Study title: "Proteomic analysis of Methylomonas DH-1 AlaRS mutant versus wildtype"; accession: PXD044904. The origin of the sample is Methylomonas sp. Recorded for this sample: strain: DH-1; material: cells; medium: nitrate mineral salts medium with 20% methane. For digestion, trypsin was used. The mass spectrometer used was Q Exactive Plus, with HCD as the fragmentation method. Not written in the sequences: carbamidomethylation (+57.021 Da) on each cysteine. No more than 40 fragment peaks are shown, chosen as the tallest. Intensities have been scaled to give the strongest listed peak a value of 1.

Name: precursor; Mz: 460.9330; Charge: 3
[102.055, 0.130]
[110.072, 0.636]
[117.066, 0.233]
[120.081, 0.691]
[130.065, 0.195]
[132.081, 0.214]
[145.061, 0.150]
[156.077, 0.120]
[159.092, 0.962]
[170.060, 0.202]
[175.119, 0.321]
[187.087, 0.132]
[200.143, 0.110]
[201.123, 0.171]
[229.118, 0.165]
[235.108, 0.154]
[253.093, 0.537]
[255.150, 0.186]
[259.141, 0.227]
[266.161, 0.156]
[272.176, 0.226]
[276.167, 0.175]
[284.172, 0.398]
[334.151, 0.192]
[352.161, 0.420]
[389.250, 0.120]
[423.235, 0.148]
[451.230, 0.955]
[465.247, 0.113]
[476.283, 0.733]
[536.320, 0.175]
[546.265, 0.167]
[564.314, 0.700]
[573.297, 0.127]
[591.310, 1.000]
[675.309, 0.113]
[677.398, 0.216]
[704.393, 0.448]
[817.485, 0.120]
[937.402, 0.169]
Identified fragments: 110.072: immonium H | 175.119: y1 | 201.123: int. SI | 229.118: int. LD | 253.093: b2 | 259.141: y2-NH3 | 276.167: y2 | 334.151: b3-H2O | 352.161: b3 | 389.250: y3 | 423.235: a4 | 451.230: b4 | 476.283: y4 | 536.320: a5 | 564.314: b5 | 573.297: y5-H2O | 591.310: y5 | 677.398: b6 | 704.393: y6 | 817.485: y7
Peptide call: HDVVILLDSITR (almost certain)
Modified residues: none | Calculated monoisotopic mass: 1379.7773 Da | Precursor error: -0.1 ppm | Share of listed intensity explained: 61% | Bonds covered: 10 of 11 | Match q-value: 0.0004 | Precursor neutral mass: 1379.777 Da | Order not fixed by the main ion series: H1-D2